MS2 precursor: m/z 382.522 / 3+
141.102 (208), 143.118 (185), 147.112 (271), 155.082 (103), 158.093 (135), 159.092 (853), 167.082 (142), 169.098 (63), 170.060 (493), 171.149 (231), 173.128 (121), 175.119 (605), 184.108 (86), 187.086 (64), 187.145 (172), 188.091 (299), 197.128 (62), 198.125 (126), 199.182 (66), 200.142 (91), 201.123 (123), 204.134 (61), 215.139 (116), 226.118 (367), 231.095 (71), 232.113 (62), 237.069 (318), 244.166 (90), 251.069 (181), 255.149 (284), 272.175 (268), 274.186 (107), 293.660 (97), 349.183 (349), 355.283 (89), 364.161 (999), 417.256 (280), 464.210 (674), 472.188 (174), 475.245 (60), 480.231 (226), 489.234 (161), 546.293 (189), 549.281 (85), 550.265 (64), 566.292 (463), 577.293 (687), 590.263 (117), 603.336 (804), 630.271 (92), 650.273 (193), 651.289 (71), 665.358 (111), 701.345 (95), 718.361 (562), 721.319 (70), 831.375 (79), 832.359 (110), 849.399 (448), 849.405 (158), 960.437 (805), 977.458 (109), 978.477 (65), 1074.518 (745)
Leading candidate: APQMDWNRK (0.99)
Modifications: none | Molecular formula: C49H76N16O14S | Theoretical neutral mass: 1144.5448 Da | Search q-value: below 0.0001 | Protein: Na(+)/H(+) exchange regulatory cofactor NHE-RF2 (NHERF2, Q15599) | Measured neutral mass: 1144.544 Da
Annotation: 147.112 = y(1) +K, 417.256 = y(3) +NR, 603.336 = y(4) +W, 718.361 = y(5) +D, 849.405 = y(6) +M, 977.458 = y(7) +Q, 489.234 = y(7)²⁺, 1074.518 = y(8) +P, 169.098 = b(2) +AP, 293.660 = y(4)-NH3²⁺, 960.437 = y(7)-NH3, 480.231 = y(7)-H2O²⁺, 141.102 = a(2), 472.188 = int. PQMD, 159.092 = immonium W

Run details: This sample is of Homo sapiens origin. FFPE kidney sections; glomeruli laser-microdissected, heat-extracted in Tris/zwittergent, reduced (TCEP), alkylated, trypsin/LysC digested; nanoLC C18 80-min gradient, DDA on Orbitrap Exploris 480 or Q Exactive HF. The protease used was trypsin.